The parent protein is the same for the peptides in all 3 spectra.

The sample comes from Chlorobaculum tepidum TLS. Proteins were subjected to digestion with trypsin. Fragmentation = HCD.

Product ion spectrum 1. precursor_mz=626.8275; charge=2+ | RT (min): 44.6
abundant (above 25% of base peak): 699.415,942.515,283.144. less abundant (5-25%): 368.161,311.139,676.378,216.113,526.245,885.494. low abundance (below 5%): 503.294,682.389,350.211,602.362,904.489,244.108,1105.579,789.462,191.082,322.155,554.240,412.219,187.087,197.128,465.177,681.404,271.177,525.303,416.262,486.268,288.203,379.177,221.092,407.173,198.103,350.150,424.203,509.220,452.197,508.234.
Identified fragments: y2 +LR = 288.203; y3 +Q = 416.262; y4 +S = 503.294; y5 +V = 602.362; y6 +P = 699.415; y6²⁺ = 350.211; y7 +W = 885.494; y8 +G = 942.515; y9 +Y = 1105.579; b2 +FY = 311.139; b3 +G = 368.161; b4 +W = 554.240; y2-NH3 = 271.177; y4-NH3 = 486.268; y6-H2O = 681.404; y6-NH3 = 682.389; b3-H2O = 350.150; a2 = 283.144; a4 = 526.245; int. PV = 197.128; int. GW-CO = 216.113; int. YG = 221.092; int. GW = 244.108; int. YGW = 407.173; int. PVSQ = 412.219; int. PVSQL = 525.303
Likeliest peptide: FYGWPVSQLR [99%]
Probable co-eluting peptide: YWDLPYQIR (2+, m/z 627.32): b3 = 465.177; y5 = 676.378; y6 = 789.462; y7 = 904.489

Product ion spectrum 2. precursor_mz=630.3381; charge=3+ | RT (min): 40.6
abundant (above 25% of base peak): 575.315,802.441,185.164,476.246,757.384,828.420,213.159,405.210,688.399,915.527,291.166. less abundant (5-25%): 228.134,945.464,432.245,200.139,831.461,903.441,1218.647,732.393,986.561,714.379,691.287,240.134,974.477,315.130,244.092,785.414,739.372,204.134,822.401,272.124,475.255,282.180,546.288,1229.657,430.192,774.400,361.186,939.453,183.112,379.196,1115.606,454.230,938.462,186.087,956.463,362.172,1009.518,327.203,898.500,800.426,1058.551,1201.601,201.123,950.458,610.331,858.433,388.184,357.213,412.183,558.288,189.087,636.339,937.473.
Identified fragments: y2 +GK = 204.134; y3 +S = 291.166; y4 +N = 405.210; y5 +A = 476.246; y6 +V = 575.315; y7 +I = 688.399; y8 +N = 802.441; y9 +I = 915.527; y10 +A = 986.561; y11 +E = 1115.606; y12 +N = 1229.657; b2 +VL = 213.159; b8 = 774.400; b9 +E = 903.441; b10 +A = 974.477; b12 +IN = 1201.601; y4-NH3 = 388.184; y6-NH3 = 558.288; y8-NH3 = 785.414; y9-NH3 = 898.500; b3-H2O = 282.180; b10-H2O = 956.463; a2 = 185.164; int. LS-H2O = 183.112; int. AN = 186.087; int. ST = 189.087; int. IN-CO = 200.139; int. LS = 201.123; int. IN = 228.134; int. NE = 244.092; int. ANE = 315.130; int. NIV = 327.203
Likeliest peptide: VLSTTSANEAINIVANSGK [99%]
Probable co-eluting peptide: RPSDVTTAIQDATGM[Oxidation]ALK (3+, m/z 630.99): y6 = 636.339; b7 = 757.384; y8 = 822.401; b8 = 828.420; y9 = 950.458

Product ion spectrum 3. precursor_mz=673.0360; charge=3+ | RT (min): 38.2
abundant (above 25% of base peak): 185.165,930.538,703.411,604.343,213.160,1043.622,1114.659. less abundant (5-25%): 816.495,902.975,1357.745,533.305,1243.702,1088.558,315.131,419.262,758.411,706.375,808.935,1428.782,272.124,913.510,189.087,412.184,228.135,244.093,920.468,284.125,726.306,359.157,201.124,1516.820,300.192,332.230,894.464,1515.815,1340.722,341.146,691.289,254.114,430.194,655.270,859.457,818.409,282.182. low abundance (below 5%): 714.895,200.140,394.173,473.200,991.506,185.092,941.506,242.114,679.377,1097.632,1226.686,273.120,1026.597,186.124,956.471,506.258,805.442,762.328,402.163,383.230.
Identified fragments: y3 +GKK = 332.230; y4 +S = 419.262; y5 +N = 533.305; y6 +A = 604.343; y7 +V = 703.411; y8 +I = 816.495; y9 +N = 930.538; y10 +I = 1043.622; y11 +A = 1114.659; y12 +E = 1243.702; y13 +N = 1357.745; y13²⁺ = 679.377; y14 +A = 1428.782; y14²⁺ = 714.895; y15 +S = 1515.815; y15²⁺ = 758.411; y16²⁺ +T = 808.935; y17²⁺ +T = 859.457; y18²⁺ +S = 902.975; b2 +VL = 213.160; b3 +S = 300.192; y9-NH3 = 913.510; y10-NH3 = 1026.597; y11-NH3 = 1097.632; y12-NH3 = 1226.686; y13-NH3 = 1340.722; y14-NH3²⁺ = 706.375; y18-NH3²⁺ = 894.464; b3-H2O = 282.182; b4-H2O = 383.230; b10-H2O = 956.471; a2 = 185.165; int. GK = 186.124; int. ST = 189.087; int. IN-CO = 200.140; int. LS = 201.124; int. IN = 228.135; int. NE = 244.093; int. SAN = 273.120; int. ANE = 315.131; int. SANE = 402.163; y15+i = 1516.820
Likeliest peptide: VLSTTSANEAINIVANSGKK [99%]

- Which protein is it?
  histidine kinase (CT0531, Q8KF01).

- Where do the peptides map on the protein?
  FYGWPVSQLR (65-74), VLSTTSANEAINIVANSGK (603-621), VLSTTSANEAINIVANSGKK (603-622).

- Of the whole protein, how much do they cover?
  Covered residues: 30/710 (4%).